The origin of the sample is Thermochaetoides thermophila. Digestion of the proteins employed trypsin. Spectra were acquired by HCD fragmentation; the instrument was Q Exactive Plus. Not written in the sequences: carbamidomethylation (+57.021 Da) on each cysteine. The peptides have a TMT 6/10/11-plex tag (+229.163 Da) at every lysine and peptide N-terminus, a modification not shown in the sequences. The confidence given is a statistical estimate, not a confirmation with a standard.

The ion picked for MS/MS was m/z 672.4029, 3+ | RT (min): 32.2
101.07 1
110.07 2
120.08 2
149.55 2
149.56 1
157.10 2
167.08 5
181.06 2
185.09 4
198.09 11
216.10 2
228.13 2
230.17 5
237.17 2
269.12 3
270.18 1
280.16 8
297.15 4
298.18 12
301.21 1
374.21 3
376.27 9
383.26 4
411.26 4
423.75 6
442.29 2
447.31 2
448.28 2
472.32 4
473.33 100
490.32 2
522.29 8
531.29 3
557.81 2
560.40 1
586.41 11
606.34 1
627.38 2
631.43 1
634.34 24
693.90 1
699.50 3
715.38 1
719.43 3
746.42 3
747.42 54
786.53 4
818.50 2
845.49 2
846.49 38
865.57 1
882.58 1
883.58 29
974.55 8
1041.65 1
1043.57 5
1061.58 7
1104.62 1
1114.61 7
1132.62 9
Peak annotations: 376.27 is y1; 473.33 is y2; 237.17 is y2²⁺; 586.41 is y3; 699.50 is y4; 786.53 is y5; 883.58 is y6; 442.29 is y6²⁺; 1041.65 is y8; 301.21 is b1; 448.28 is b2; 634.34 is b4; 747.42 is b5; 846.49 is b6; 974.55 is b7; 1061.58 is b8; 1132.62 is b9; 865.57 is y6-H2O; 1043.57 is b8-H2O; 1114.61 is b9-H2O; 606.34 is a4; 719.43 is a5; 818.50 is a6; 1104.62 is a9; 157.10 is int. PS-CO; 167.08 is int. PS-H2O; 185.09 is int. PS; 198.09 is int. QS-H2O; 216.10 is int. QS; 228.13 is int. VQ; 280.16 is int. PSL-H2O; 298.18 is int. PSL; 411.26 is int. PSLI; 101.07 is Imm-Q; 120.08 is Imm-F; 230.17 is tag ion
Peptide: AFGELVQSAPSLIPK
Reliability: very high
Formula: C88[13C]8H157N19[15N]2O25
Calculated monoisotopic mass: 2014.1869 Da
Backbone bonds with an ion: 13 of 14
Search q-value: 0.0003
Organism: Chaetomium thermophilum
Residues whose order the peaks leave open: G3-E4